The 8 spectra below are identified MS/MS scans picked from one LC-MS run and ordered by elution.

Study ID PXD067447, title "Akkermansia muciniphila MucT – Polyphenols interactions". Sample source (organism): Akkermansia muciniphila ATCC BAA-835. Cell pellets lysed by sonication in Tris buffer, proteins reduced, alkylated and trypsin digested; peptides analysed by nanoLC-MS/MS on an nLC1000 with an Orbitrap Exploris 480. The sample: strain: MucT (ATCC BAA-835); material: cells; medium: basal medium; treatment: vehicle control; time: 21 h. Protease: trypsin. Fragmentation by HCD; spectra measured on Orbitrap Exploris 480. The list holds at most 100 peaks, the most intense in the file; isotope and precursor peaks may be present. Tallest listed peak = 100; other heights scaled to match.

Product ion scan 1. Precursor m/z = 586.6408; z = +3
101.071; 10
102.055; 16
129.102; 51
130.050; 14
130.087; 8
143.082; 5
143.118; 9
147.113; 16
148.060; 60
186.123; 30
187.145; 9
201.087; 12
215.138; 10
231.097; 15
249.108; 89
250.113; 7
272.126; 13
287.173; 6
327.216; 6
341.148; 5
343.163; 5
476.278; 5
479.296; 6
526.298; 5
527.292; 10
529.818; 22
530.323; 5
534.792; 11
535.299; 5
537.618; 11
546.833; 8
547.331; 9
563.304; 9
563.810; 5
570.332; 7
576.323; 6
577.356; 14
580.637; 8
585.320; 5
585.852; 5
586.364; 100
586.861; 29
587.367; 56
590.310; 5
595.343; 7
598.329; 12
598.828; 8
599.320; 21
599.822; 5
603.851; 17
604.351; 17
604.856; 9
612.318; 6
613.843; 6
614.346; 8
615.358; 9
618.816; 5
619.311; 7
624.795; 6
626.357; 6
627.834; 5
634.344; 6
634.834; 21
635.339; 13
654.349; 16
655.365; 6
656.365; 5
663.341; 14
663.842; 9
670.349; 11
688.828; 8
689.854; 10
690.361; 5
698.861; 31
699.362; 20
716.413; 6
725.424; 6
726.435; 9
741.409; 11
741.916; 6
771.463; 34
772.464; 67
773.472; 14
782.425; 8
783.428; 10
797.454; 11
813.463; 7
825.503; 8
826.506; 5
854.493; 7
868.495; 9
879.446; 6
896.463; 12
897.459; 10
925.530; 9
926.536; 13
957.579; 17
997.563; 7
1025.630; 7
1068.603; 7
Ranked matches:
#1 AALRDAKAAEAEAAGITE [0.99]
Mods: none | Elemental formula: C73H124N22O28 | Precursor mass error: +2.9 ppm | From protein: Polyribonucleotide nucleotidyltransferase (pnp, B2UNA9) | Position in protein: 697-714
Interpreted peaks: E immonium 102.055, y1-H2O 130.050, b2 143.082, y1 148.060, y2-H2O 231.097, y2 249.108, y2 iso1 250.113, int. AAE 272.126, int. AAEA 343.163, b5 527.292, b11^2 534.792, a6 570.332, prec-H2O^3 580.637, b12-H2O^2 590.310, b6 598.329, b12^2 599.320, b12^2 iso1 599.822, b13^2 634.834, b13^2 iso1 635.339, b14^2 670.349, b15-H2O^2 689.854, b15-H2O^2 iso1 690.361, b15^2 698.861, b15^2 iso1 699.362, b7 726.435, b8 797.454, b9 868.495

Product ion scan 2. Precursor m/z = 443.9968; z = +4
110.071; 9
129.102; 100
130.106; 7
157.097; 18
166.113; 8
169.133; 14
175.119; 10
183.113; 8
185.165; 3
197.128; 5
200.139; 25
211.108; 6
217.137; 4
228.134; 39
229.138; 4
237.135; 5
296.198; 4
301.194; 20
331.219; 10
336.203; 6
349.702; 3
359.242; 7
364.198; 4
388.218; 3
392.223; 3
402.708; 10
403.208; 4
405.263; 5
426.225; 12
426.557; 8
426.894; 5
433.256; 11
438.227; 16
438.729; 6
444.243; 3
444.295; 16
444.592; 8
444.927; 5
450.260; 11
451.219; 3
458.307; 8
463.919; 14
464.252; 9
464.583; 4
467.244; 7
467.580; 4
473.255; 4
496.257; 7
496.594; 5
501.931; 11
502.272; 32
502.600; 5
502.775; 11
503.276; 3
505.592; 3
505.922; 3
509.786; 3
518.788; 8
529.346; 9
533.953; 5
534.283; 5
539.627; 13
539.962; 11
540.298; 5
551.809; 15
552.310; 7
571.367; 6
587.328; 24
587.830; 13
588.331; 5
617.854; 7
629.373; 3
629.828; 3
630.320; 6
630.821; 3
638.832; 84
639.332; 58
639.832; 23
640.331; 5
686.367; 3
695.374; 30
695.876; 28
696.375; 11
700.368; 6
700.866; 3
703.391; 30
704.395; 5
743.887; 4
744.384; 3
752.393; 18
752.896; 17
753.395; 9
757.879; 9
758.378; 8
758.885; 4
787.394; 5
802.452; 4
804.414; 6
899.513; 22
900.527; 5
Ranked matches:
#1 GVLNICAVKAPGFGDRR [0.99]
Mods: none | Elemental formula: C77H129N25O21S | Precursor mass error: +3.7 ppm | From protein: Chaperonin GroEL (groEL, B2UKV8) | Position in protein: 268-284
Interpreted peaks: a2 129.102, a2 iso1 130.106, b2 157.097, y2^2 166.113, y1 175.119, int. KA 200.139, int. LN 228.134, int. LN iso1 229.138, y2 331.219, y7^2 402.708, y7^2 iso1 403.208, y12^3 426.225, y12^3 iso1 426.557, y12^3 iso2 426.894, y8^2 438.227, y8^2 iso1 438.729, y13^3 463.919, y13^3 iso1 464.252, y13^3 iso2 464.583, y14^3 501.931, y9^2 502.272, y9^2 iso1 502.775, y9^2 iso2 503.276, y15^3 539.627, y15^3 iso1 539.962, y15^3 iso2 540.298, y10^2 551.809, y10^2 iso1 552.310, y11^2 587.328, y11^2 iso1 587.830, y11^2 iso2 588.331, y12-H2O^2 629.828, y12-NH3^2 630.320, y12-NH3^2 iso1 630.821, y12^2 638.832, y12^2 iso1 639.332, y12^2 iso2 639.832, y12^2 iso3 640.331, y13-H2O^2 686.367, y13^2 695.374, y13^2 iso1 695.876, y13^2 iso2 696.375, y14-NH3^2 743.887, y14-NH3^2 iso1 744.384, y14^2 752.393, y14^2 iso1 752.896, y14^2 iso2 753.395, y7 804.414

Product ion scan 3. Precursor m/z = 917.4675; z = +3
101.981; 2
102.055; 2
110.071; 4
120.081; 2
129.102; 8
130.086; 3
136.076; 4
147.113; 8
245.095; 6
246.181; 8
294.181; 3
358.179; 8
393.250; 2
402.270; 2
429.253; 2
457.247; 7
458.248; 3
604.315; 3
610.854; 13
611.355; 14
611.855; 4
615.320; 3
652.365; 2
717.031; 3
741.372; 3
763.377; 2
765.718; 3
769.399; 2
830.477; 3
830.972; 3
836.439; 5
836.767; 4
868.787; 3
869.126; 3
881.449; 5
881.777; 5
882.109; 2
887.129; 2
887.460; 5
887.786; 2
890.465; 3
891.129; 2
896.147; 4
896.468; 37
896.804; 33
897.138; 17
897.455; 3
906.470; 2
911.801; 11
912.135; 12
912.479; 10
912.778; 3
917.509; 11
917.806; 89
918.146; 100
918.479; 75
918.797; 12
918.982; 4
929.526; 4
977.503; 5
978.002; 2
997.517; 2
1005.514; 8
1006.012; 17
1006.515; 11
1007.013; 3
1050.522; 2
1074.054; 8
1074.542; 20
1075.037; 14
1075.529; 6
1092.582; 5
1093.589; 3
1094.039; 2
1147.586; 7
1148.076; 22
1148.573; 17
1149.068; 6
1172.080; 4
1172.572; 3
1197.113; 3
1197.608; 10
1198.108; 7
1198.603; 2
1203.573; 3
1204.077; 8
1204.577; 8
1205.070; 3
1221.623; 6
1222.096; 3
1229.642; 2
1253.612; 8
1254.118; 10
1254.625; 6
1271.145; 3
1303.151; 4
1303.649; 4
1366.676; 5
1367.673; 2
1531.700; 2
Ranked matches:
#1 M[Oxidation]PLVFHGGSGSELSDIREAVSYGVVK [0.99]
Mods: oxidation on M1 | Elemental formula: C121H192N32O39S | Precursor mass error: +2.2 ppm | From protein: Fructose-bisphosphate aldolase (Amuc_0721, B2UQ23) | Position in protein: 244-269
Interpreted peaks: E immonium 102.055, H immonium 110.071, F immonium 120.081, y1-H2O 129.102, y1-NH3 130.086, Y immonium 136.076, y1 147.113, b2 245.095, y2 246.181, b3-CH4SO 294.181, b3 358.179, b4-CH4SO 393.250, y4 402.270, a4 429.253, b4 457.247, b4 iso1 458.248, b5 604.315, y11^2 610.854, y11^2 iso1 611.355, y11^2 iso2 611.855, y6 652.365, b6 741.372, y17-NH3^2 896.468, prec-NH3^3 911.801, prec-NH3^3 iso1 912.135, y20^2 1005.514, y20^2 iso1 1006.012, y20^2 iso2 1006.515, y20^2 iso3 1007.013, y21^2 1074.054, y22^2 1147.586, y23^2 1197.113, b23^2 1203.573

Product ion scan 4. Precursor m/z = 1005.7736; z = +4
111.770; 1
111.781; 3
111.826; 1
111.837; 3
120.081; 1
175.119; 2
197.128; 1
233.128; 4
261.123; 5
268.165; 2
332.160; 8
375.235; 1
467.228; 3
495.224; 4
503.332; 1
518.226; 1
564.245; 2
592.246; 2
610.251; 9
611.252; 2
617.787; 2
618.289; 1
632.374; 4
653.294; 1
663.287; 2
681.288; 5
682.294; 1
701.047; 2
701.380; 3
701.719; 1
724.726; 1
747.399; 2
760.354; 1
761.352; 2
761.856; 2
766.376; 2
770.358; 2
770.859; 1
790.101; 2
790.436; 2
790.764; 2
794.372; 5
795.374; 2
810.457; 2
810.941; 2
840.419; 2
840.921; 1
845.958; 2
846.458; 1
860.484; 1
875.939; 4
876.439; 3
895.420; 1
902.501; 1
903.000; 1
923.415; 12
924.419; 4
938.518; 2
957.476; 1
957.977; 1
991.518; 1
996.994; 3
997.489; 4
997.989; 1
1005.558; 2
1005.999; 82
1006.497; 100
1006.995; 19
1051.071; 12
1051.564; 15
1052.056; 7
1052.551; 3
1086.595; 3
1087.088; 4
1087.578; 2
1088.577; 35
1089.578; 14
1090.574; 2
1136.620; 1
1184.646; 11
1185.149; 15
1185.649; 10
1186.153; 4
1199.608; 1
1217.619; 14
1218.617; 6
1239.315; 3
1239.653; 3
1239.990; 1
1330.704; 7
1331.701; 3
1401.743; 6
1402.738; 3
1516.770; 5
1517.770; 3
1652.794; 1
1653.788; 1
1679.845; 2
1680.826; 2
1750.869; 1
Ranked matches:
#1 FGTPGNESLEHVEAALPVAPEALAPIIREHASMPEALR [0.90]
Mods: none | Elemental formula: C178H283N49O55S | Precursor mass error: +1.9 ppm | From protein: SufBD protein (Amuc_0489, B2UNV7) | Position in protein: 45-82
Interpreted peaks: F immonium 120.081, y1 175.119, int. PVA 268.165, int. SLEH 467.228, int. EHVE 495.224, y19^3 701.047, y19^3 iso1 701.380, y19^3 iso2 701.719, y20^3 724.726, b15-H2O^2 761.352, b15-H2O^2 iso1 761.856, b15^2 770.358, b15^2 iso1 770.859, y22^3 790.101, y22^3 iso1 790.436, y22^3 iso2 790.764, y15^2 845.958, y15^2 iso1 846.458, y16^2 902.501, y16^2 iso1 903.000, y19^2 1051.071, y19^2 iso1 1051.564, y20^2 1086.595, y20^2 iso1 1087.088, y22^2 1184.646, y22^2 iso1 1185.149, y22^2 iso2 1185.649, y22^2 iso3 1186.153, b16 1652.794, b16 iso1 1653.788

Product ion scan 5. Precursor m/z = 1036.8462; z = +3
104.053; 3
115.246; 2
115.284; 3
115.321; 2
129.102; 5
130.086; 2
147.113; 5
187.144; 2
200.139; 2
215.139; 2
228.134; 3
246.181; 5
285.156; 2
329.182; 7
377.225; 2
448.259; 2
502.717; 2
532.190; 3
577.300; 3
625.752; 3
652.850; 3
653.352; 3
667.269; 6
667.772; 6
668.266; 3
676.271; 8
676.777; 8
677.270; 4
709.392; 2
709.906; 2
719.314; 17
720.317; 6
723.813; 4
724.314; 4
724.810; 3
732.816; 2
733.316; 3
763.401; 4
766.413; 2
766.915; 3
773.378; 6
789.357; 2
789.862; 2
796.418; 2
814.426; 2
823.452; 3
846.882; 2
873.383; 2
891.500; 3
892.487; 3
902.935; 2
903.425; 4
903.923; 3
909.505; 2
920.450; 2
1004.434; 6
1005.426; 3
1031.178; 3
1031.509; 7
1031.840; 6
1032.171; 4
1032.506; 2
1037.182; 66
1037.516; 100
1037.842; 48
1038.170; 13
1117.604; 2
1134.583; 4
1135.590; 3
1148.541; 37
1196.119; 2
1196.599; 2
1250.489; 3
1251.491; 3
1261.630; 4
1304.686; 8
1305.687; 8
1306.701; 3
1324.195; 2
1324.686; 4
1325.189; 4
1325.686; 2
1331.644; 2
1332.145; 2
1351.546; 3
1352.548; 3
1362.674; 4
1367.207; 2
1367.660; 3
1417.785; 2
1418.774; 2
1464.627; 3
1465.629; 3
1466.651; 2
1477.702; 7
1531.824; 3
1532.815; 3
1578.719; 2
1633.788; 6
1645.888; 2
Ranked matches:
#1 SGARESMPGMMDTILNLGLNEKSVEAMVK [0.99]
Mods: none | Elemental formula: C129H222N36O44S4 | Precursor mass error: +1.4 ppm | From protein: Pyruvate, phosphate dikinase (Amuc_1974, B2UNS1) | Position in protein: 109-137
Interpreted peaks: M immonium 104.053, y1-H2O 129.102, y1-NH3 130.086, y1 147.113, int. TI-CO 187.144, int. LN-CO 200.139, int. TI 215.139, int. LN 228.134, y2 246.181, int. NLG 285.156, y3 377.225, y4 448.259, b10^2 502.717, int. PGMMD 532.190, y5 577.300, b12^2 625.752, y12^2 652.850, y12^2 iso1 653.352, b13-H2O^2 667.269, b13-H2O^2 iso1 667.772, b13^2 676.271, b13^2 iso1 676.777, y13^2 709.392, b7 719.314, b7 iso1 720.317, b14-H2O^2 723.813, b14-NH3^2 724.314, b14-NH3^2 iso1 724.810, b14^2 732.816, b14^2 iso1 733.316, y7 763.401, y14^2 766.413, y14^2 iso1 766.915, b15^2 789.357, b15^2 iso1 789.862, y15-NH3^2 814.426, b9 873.383, y8 891.500, b17^2 902.935, b10 1004.434, prec-NH3^3 1031.178, prec-NH3^3 iso1 1031.509, prec-NH3^3 iso2 1031.840, prec-NH3^3 iso3 1032.171, y10 1134.583, y10 iso1 1135.590, b12 1250.489, b12 iso1 1251.491, y12 1304.686, y12 iso1 1305.687, y12 iso2 1306.701, b13 1351.546, b13 iso1 1352.548, y13 1417.785, b14 1464.627, b14 iso1 1465.629, y14 1531.824, y14 iso1 1532.815

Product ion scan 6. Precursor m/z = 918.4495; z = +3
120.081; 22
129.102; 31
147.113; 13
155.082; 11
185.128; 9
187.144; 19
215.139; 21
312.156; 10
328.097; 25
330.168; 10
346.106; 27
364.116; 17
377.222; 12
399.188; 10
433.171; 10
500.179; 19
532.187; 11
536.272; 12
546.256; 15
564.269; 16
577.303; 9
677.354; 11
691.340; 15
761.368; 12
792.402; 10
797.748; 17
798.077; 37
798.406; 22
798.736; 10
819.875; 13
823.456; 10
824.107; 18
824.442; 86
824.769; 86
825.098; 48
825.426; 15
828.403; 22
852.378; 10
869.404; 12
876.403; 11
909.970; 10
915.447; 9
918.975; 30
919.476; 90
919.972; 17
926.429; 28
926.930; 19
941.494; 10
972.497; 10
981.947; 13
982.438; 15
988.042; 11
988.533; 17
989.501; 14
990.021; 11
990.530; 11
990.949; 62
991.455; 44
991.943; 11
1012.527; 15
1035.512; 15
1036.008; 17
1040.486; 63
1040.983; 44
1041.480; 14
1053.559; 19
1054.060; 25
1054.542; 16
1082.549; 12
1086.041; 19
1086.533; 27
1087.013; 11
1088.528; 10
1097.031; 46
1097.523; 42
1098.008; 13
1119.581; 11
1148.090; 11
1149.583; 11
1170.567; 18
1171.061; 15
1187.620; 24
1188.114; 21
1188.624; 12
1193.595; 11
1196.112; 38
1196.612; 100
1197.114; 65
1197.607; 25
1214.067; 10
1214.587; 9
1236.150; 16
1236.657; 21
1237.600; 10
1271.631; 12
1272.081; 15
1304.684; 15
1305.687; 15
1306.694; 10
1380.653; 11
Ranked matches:
#1 ESM[Oxidation]PGMMDTILNLGLNEKSVEAMVK [0.90]
Mods: oxidation on M3 | Elemental formula: C115H197N29O40S4 | Precursor mass error: +4.0 ppm | From protein: Pyruvate, phosphate dikinase (Amuc_1974, B2UNS1) | Position in protein: 113-137
Interpreted peaks: y1-H2O 129.102, y1 147.113, b3-H2O 346.106, b3 364.116, y3 377.222, b5-H2O 500.179, y5 577.303, y12 1304.684, y12 iso1 1305.687, y12 iso2 1306.694
Another precursor seems to contribute: LTDSFLVENVEEGCAHAIHNAEVMK, 3+, precursor 919.44. Ions: b2 215.139, b3 330.168, b5 564.269, b6 677.354, y6 691.340, y7 828.403, y8 941.494, y9 1012.527, y10 1149.583, y13 1380.653

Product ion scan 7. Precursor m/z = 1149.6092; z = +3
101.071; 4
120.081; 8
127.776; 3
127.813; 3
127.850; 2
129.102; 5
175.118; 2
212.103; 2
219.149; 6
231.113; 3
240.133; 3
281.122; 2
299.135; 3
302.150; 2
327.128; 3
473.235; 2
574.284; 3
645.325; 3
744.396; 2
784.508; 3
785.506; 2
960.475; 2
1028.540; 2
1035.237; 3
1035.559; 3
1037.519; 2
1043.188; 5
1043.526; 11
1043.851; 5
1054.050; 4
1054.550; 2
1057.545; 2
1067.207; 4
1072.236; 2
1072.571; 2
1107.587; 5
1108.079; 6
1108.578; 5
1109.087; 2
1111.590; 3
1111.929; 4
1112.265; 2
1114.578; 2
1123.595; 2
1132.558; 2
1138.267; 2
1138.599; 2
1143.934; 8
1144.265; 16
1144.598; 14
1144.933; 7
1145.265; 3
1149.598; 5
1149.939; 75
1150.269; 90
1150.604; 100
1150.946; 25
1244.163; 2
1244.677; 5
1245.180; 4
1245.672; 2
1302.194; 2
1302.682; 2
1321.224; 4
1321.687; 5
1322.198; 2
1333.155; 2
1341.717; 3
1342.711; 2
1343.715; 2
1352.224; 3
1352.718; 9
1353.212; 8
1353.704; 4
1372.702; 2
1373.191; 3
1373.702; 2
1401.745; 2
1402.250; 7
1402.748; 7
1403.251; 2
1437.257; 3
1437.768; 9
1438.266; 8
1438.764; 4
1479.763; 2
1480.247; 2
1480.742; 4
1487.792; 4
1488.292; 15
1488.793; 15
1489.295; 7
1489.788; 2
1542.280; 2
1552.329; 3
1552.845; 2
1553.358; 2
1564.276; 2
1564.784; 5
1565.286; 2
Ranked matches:
#1 DTQKTAVTDIEMFRKLLDEGQAGDNVGLLLR [0.90]
Mods: none | Elemental formula: C148H248N42O50S | Precursor mass error: +5.3 ppm | From protein: Elongation factor Tu (tuf, B2UQY9) | Position in protein: 250-280
Interpreted peaks: Q immonium 101.071, F immonium 120.081, y1 175.118, b3-H2O 327.128, b4 473.235, b5 574.284, b6 645.325, b7 744.396, y7 784.508, y7 iso1 785.506, b9 960.475, prec-NH3^3 1143.934, prec-NH3^3 iso1 1144.265, prec-NH3^3 iso2 1144.598, prec-NH3^3 iso3 1144.933, prec^3 1149.598, y22^2 1244.163, y13 1341.717, y13 iso1 1342.711, y13 iso2 1343.715, y24^2 1352.224, y24^2 iso1 1352.718, y24^2 iso2 1353.212, y24^2 iso3 1353.704, y25^2 1401.745, y26^2 1437.257, y26^2 iso1 1437.768, y26^2 iso2 1438.266, y26^2 iso3 1438.764, y27^2 1487.792

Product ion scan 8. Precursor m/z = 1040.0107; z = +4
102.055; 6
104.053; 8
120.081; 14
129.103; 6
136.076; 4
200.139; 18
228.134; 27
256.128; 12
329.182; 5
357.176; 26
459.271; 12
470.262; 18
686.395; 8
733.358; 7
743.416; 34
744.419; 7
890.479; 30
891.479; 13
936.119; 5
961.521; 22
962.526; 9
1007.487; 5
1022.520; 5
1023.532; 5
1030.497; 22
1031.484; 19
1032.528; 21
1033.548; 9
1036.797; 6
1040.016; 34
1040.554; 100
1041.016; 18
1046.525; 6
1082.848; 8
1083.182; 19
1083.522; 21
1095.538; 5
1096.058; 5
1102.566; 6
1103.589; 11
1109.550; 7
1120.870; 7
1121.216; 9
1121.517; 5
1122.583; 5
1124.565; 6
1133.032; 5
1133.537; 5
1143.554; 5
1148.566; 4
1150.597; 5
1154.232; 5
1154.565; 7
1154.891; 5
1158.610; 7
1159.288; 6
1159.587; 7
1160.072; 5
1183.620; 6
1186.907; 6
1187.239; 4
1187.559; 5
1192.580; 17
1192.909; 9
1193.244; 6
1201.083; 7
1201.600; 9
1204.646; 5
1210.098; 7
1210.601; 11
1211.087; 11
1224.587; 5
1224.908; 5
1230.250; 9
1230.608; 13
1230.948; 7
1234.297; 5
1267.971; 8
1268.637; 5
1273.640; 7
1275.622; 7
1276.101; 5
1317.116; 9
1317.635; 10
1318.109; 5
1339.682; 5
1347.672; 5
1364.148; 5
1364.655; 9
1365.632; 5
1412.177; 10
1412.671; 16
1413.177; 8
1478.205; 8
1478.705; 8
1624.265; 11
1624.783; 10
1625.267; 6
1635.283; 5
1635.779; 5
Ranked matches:
#1 NLELLNTIYQDISDLFHQAGIEDFSHLPAEPEECKK [0.90]
Mods: none | Elemental formula: C185H282N46O61S | Precursor mass error: +0.9 ppm | From protein: Type I restriction enzyme endonuclease subunit (Amuc_1913, B2UNL0) | Position in protein: 756-791
Interpreted peaks: E immonium 102.055, F immonium 120.081, y1-H2O 129.103, Y immonium 136.076, a2 200.139, b2 228.134, a3 329.182, b3 357.176, b4 470.262, y6 733.358, y9 1030.497, prec^4 1040.016, y28^3 1082.848, y28^3 iso1 1083.182, y28^3 iso2 1083.522, y20^2 1133.032, y20^2 iso1 1133.537, y10 1143.554, y30^3 1154.232, y30^3 iso1 1154.565, y30^3 iso2 1154.891, y24^2 1364.148, y24^2 iso1 1364.655, y25-NH3^2 1412.177, y25-NH3^2 iso1 1412.671, y25-NH3^2 iso2 1413.177, y26^2 1478.205, y26^2 iso1 1478.705
Another precursor seems to contribute: ATTMPLVFQSRDWTHGVYVGATMGSEMTAAAFGNIGQVR, 4+, precursor 1040.26. Ions: y4 459.271, y6 686.395, y7 743.416, y9 961.521, y12 1204.646, b12 1347.672